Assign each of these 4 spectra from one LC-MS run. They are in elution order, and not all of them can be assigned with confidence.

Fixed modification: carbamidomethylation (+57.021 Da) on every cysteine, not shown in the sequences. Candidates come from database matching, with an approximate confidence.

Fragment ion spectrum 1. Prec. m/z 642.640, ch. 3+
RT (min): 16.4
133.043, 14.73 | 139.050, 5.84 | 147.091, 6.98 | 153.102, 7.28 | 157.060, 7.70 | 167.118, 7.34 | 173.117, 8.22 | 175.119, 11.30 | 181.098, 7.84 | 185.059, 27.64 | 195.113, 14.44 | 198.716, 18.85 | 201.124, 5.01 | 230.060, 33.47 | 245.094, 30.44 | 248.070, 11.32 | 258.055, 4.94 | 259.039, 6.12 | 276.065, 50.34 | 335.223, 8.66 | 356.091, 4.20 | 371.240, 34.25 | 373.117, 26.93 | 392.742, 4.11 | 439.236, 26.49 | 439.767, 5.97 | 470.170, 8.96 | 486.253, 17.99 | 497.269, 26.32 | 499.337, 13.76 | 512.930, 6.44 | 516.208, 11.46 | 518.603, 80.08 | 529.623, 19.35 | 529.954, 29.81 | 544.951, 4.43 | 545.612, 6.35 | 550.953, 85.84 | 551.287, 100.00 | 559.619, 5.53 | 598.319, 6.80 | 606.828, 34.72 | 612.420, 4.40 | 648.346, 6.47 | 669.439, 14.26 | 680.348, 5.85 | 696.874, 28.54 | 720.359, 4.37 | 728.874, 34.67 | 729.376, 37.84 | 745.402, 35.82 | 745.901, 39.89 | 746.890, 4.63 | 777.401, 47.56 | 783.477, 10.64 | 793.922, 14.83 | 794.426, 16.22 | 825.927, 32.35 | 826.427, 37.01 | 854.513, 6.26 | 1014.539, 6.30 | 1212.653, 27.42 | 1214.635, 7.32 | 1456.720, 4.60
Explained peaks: 175.119 is y1 +R | 371.240 is y3 +PV | 499.337 is y4 +K | 612.420 is y5 +L | 669.439 is y6 +G | 335.223 is y6++ | 783.477 is y7 +N | 854.513 is y8 +A | 1212.653 is y11 +PTC | 606.828 is y11++ | 680.348 is y12++ +M[+15.9949] | 728.874 is y13++ +P | 777.401 is y14++ +P | 518.603 is y14+++ | 825.927 is y15++ +P | 550.953 is y15+++ | 276.065 is b2 +CD | 373.117 is b3 +P | 470.170 is b4 +P | 598.319 is y11-NH3++ | 648.346 is y12-CH4SO++ | 696.874 is y13-CH4SO++ | 720.359 is y13-NH3++ | 745.402 is y14-CH4SO++ | 793.922 is y15-CH4SO++ | 258.055 is b2-H2O | 133.043 is a1 | 248.070 is a2 | 551.287 is y15+++ M+1 | 729.376 is y13++ M+1 | 745.901 is y14-CH4SO++ M+1 | 794.426 is y15-CH4SO++ M+1 | 826.427 is y15++ M+1
Ranking:
  CDPPPM[+15.9949]PTCANGLKPVR (confidence 0.99)
Elemental formula: C80H132N24O25S3
Source protein: Mucin-2 (Muc2, Q80Z19)
Taxon: Mus musculus
Precursor neutral mass: 1924.898 Da
Order not fixed by the main ion series: C1-D2, P7-C9, P15-V16

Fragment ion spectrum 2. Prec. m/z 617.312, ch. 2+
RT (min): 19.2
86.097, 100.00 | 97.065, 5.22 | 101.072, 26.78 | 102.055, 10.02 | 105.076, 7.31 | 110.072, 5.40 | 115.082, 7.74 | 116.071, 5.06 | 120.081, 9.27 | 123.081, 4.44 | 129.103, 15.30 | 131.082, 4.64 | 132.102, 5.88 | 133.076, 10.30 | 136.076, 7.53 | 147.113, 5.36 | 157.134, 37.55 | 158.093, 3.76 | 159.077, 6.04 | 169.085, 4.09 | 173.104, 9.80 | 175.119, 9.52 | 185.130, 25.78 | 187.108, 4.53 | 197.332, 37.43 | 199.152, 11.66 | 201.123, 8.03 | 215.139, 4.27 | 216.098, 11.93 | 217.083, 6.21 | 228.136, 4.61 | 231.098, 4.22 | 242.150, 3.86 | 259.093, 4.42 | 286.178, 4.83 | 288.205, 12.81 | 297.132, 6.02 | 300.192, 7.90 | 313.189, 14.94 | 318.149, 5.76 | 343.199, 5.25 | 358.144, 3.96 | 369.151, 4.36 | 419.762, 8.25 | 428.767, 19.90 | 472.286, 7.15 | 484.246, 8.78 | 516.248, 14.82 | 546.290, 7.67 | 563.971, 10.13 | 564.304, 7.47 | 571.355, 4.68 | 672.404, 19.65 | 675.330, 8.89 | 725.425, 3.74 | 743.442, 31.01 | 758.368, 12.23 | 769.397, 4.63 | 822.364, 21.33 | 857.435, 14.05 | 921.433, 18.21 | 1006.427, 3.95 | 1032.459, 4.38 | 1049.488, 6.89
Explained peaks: 175.119 is y1 +R | 288.205 is y2 +L | 546.290 is y4 +EE | 675.330 is y5 +E | 822.364 is y6 +M[+15.9949] | 921.433 is y7 +V | 1049.488 is y8 +Q | 185.130 is b2 +AL | 313.189 is b3 +Q | 158.093 is y1-NH3 | 758.368 is y6-CH4SO | 857.435 is y7-CH4SO | 1032.459 is y8-NH3 | 516.248 is y8-H2O++ | 157.134 is a2 | 86.097 is imm(L/I) | 101.072 is imm(Q) | 102.055 is imm(E)
Ranking:
  ALQVM[+15.9949]EEELR (confidence 0.99)
Elemental formula: C51H88N14O19S
Source protein: Golgb1 protein (Golgb1, B2RWW2)
Taxon: Mus musculus
Precursor neutral mass: 1232.609 Da
Order not fixed by the main ion series: A1-L2

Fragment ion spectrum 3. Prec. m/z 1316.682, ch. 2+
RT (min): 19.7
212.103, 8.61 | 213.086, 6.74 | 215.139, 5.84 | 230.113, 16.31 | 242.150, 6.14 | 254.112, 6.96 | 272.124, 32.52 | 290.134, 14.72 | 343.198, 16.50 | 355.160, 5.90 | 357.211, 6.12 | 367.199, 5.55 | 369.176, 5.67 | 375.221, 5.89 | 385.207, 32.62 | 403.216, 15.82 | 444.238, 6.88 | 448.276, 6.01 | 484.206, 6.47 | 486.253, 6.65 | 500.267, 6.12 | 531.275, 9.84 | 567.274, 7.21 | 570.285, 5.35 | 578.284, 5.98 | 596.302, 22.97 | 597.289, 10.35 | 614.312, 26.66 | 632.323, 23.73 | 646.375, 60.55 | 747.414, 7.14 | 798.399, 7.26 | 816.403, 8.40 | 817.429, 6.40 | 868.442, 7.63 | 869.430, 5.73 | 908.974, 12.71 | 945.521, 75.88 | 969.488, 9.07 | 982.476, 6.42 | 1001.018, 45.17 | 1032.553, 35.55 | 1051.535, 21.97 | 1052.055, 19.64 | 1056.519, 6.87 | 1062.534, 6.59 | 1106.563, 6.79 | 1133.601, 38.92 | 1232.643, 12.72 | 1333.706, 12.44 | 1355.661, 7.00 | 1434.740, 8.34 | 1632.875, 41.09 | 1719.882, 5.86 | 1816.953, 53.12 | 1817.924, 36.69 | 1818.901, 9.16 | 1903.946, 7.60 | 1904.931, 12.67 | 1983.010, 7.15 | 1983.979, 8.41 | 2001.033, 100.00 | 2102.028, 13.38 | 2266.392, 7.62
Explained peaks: 448.276 is y4 | 646.375 is y6 +PT | 747.414 is y7 +T | 945.521 is y9 +PT | 1032.553 is y10 +S | 1133.601 is y11 +T | 1333.706 is y13 +TV | 1632.875 is y16 +PTT | 1719.882 is y17 +S | 1816.953 is y18 +P | 908.974 is y18++ | 2001.033 is y20 +PS | 1001.018 is y20++ | 1051.535 is y21++ +T | 290.134 is b3 +STT | 403.216 is b4 +I | 531.275 is b5 +Q | 632.323 is b6 +T | 816.403 is b8 +PS | 1983.010 is y20-H2O | 1983.979 is y20-NH3 | 1106.563 is y22-H2O++ | 272.124 is b3-H2O | 385.207 is b4-H2O | 614.312 is b6-H2O | 798.399 is b8-H2O | 982.476 is b10-H2O | 375.221 is a4 | 212.103 is internal QT-H2O | 215.139 is internal TI | 230.113 is internal QT | 242.150 is internal IQ | 343.198 is internal TIQ | 369.176 is internal PSPS | 500.267 is internal PTTTV | 567.274 is internal PSPSPT
Ranking:
  STTIQTPSPSPTTTVTSPTTPTTTVK (confidence 0.99)
Elemental formula: C112H190N28O44
Source protein: Mucin-2 (Muc2, Q80Z19)
Taxon: Mus musculus
Precursor neutral mass: 2631.349 Da
Order not fixed by the main ion series: S1-T3, P7-S8, P11-T13, T14-V15, P18-T19, P21-T22, T23-K26

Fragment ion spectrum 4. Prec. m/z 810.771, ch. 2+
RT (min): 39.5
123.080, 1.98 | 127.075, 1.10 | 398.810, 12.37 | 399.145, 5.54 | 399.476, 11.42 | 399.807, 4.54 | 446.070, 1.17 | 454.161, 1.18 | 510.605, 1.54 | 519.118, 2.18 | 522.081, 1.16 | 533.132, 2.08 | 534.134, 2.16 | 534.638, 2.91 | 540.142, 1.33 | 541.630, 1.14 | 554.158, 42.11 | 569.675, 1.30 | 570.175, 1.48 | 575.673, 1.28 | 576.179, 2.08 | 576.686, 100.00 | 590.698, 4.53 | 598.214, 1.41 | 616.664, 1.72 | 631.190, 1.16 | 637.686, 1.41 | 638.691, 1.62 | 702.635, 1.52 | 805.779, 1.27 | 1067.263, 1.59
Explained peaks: nothing assigned
Ranking: no reliable match
Precursor neutral mass: 1619.527 Da

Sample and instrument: The sample analysed here came from Mus musculus. The study asks whether transglutaminase 3 (TGM3) cross-links the MUC2 mucin and stabilizes the colonic mucus layer. Colonic mucus from wild-type and Tgm3 knockout mice was separated by composite agarose-PAGE, and MUC2 bands were excised and analysed by LC-MS/MS to characterise the mucin. Sample conditions: strain: C57BL/6N; material: colonic mucus, MUC2 gel band; genotype: wild type. The proteins were cleaved with trypsin. Instrument of acquisition: Q Exactive HF.